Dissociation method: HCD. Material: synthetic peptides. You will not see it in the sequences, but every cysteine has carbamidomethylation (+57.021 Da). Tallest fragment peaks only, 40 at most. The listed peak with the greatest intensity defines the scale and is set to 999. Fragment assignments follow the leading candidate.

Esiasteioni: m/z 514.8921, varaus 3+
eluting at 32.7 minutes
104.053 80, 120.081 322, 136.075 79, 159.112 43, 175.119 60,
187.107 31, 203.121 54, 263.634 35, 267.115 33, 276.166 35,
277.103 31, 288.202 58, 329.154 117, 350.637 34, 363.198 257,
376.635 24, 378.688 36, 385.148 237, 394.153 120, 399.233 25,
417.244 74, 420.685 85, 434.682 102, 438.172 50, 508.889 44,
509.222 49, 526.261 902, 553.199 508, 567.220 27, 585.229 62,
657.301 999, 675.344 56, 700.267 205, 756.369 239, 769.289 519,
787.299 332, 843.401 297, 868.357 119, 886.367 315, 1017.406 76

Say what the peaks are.
  175.119 y1
  276.166 y2
  363.198 y3
  526.261 y4
  263.634 y4++
  657.301 y5
  329.154 y5++
  756.369 y6
  378.688 y6++
  843.401 y7
  438.172 b4
  553.199 b5
  277.103 b5++
  700.267 b6
  350.637 b6++
  787.299 b7
  394.153 b7++
  886.367 b8
  1017.406 b9
  769.289 b7-H2O
  385.148 b7-H2O++
  868.357 b8-H2O
  434.682 b8-H2O++
  508.889 parent-H2O+++
  159.112 SV-CO internal
  187.107 SV internal
  104.053 imm M
  120.081 imm F
  136.075 imm Y
  509.222 parent-H2O+++ 13C

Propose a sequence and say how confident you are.
HGENDFSVMYSTR, near certain, 99%

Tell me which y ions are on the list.
y1, y2, y3, y4, y5, y6 and y7.

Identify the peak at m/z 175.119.
That peak, m/z 175.119, is y1: the last residue (R), charge 1+.

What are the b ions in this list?
b4, b5, b6, b7, b8 and b9.